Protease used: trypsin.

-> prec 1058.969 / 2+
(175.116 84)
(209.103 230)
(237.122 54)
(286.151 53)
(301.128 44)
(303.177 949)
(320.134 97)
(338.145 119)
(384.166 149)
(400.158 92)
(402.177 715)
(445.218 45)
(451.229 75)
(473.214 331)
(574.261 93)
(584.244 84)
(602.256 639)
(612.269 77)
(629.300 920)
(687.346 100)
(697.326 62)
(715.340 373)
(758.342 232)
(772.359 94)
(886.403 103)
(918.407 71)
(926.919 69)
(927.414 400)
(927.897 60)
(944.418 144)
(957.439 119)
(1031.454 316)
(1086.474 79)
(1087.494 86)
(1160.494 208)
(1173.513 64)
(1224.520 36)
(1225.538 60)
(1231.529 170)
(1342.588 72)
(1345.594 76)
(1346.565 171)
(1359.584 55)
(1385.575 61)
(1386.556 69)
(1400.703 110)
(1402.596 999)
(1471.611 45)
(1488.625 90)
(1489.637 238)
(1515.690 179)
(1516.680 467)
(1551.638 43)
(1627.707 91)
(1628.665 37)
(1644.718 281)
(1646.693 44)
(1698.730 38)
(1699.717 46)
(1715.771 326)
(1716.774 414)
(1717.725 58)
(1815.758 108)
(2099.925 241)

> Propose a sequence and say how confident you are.
TYHAEIGNAESWEPNDQR
How sure: confident
Competing matches: none found

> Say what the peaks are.
175.116 [y1], 209.103 [internal HA], 237.122 [a2], 286.151 [y2-NH3], 301.128 [internal YH], 303.177 [y2], 320.134 [internal HAE-H2O], 338.145 [internal HAE], 384.166 [b3-H2O], 402.177 [b3], 445.218 [a4], 451.229 [internal HAEI], 473.214 [b4], 574.261 [a5], 584.244 [b5-H2O], 602.256 [b5], 612.269 [y5-NH3], 629.300 [y5], 687.346 [a6], 697.326 [b6-H2O], 715.340 [b6], 758.342 [y6], 772.359 [b7], 886.403 [b8], 918.407 [y16-NH3^2], 926.919 [y16^2], 944.418 [y7], 957.439 [b9], 1031.454 [y8], 1086.474 [b10], 1160.494 [y9], 1173.513 [b11], 1231.529 [y10], 1359.584 [b12], 1385.575 [y12-NH3], 1402.596 [y12], 1471.611 [b13-NH3], 1488.625 [b13], 1515.690 [y13], 1627.707 [y14-NH3], 1644.718 [y14], 1698.730 [y15-NH3], 1699.717 [b15], 1715.771 [y15], 1716.774 [y15 13C]

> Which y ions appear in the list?
y1, y2, y5, y6, y7, y8, y9, y10, y12, y13, y14, y15 and y16.

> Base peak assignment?
m/z 1402.596 is labelled y12, which refers to the last 12 residues (GNAESWEPNDQR), charge 1+.

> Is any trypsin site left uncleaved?
Missed sites: 0.